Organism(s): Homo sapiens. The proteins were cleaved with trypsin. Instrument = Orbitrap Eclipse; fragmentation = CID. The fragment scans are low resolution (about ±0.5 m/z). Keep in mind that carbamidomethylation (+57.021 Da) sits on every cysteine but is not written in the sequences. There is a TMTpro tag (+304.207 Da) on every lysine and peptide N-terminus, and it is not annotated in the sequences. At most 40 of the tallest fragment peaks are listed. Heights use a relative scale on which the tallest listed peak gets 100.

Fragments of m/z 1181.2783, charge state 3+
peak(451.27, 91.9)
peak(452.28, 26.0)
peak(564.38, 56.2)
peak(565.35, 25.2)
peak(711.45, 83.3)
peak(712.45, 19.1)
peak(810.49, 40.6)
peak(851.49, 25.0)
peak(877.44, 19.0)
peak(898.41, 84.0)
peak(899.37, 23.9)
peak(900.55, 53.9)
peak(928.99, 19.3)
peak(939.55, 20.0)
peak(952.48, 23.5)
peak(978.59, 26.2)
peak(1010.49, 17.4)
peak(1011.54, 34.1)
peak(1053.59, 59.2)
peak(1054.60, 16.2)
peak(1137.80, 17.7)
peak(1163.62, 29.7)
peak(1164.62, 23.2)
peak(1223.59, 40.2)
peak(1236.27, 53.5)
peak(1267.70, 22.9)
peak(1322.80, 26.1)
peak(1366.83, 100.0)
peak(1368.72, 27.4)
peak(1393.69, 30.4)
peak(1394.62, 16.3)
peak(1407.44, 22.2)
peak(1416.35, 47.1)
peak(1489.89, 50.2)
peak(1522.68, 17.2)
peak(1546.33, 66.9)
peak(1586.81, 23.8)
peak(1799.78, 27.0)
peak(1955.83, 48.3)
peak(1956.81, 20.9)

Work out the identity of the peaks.
451.27 → y1
452.28 → y1 isotope
564.38 → y2
565.35 → y2 isotope
711.45 → y3
712.45 → y3 isotope
810.49 → y4
898.41 → b5
899.37 → b5 isotope
900.55 → b13^2
928.99 → b14^2
939.55 → y5
978.59 → b15^2
1010.49 → y15^2
1053.59 → y6
1054.60 → y6 isotope
1137.80 → b18^2
1223.59 → b8
1236.27 → b20-H2O^2
1267.70 → y8
1322.80 → y21^2
1366.83 → b22^2
1368.72 → y9
1393.69 → b10
1394.62 → b10 isotope
1407.44 → b23-H2O^2
1416.35 → b23^2
1489.89 → b24^2
1522.68 → b11
1546.33 → b25^2
1586.81 → y11
1799.78 → b13
1955.83 → b15
1956.81 → b15 isotope

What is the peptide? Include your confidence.
DLDSYPDLGIENYGVSMTTLNEVFLK (confidence 99%)

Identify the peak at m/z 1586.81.
m/z 1586.81: y11, the last 11 residues (SMTTLNEVFLK), charge 1+.

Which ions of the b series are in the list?
b5, b8, b10, b11, b13, b14, b15, b18, b22, b23, b24 and b25.

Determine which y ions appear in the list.
y1, y2, y3, y4, y5, y6, y8, y9, y11, y15 and y21.